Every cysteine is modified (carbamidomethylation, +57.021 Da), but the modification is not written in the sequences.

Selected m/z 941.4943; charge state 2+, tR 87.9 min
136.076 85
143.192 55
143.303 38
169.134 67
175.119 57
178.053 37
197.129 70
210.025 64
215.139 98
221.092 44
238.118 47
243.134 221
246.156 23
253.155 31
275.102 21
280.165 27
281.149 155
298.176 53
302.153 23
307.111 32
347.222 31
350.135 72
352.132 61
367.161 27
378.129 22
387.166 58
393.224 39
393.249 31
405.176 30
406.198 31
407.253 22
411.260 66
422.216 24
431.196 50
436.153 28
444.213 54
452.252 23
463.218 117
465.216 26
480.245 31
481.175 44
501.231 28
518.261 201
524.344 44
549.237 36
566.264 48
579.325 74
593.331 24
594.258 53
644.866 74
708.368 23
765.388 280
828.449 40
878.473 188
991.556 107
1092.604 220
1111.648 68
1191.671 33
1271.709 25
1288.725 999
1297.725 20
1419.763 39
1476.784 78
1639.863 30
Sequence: LEYGMPVTLIGESVFAR
Confidence: confident, 99%
Chemical formula: C86H136N20O25S
Calculated monoisotopic mass: 1880.9706 Da
Bonds covered: 14 of 16
Specificity: one end was not made by the enzyme
Order not fixed by the main ion series: L1-E2, S13-V14
Interpreted peaks: immonium Y (136.076), int. PV-28 (169.134), y1 (175.119), int. PV (197.129), a2 (215.139), int. YG (221.092), b2 (243.134), y2 (246.156), int. PVT-18 (280.165), int. PVT (298.176), int. EYG (350.135), int. YGM (352.132), y3 (393.224), b3 (406.198), int. PVTL (411.260), b4 (463.218), int. EYGM (481.175), int. PVTLI (524.344), a5 (566.264), y5 (579.325), b5 (594.258), y12^2+ (644.866), y6 (708.368), y7 (765.388), y8 (878.473), y9 (991.556), y10 (1092.604), y11 (1191.671), y12-17 (1271.709), y12 (1288.725), y13 (1419.763), y14 (1476.784), y15 (1639.863)

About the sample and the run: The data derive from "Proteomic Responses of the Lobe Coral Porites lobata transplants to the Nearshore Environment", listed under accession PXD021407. The sample is from Porites lobata. Experimental condition: material: coral fragment; extract: host S9 post-mitochondrial protein fraction, tryptic digest. The protein sample was treated with trypsin for digestion. Peptides were fragmented with HCD and the spectra were recorded on Q Exactive.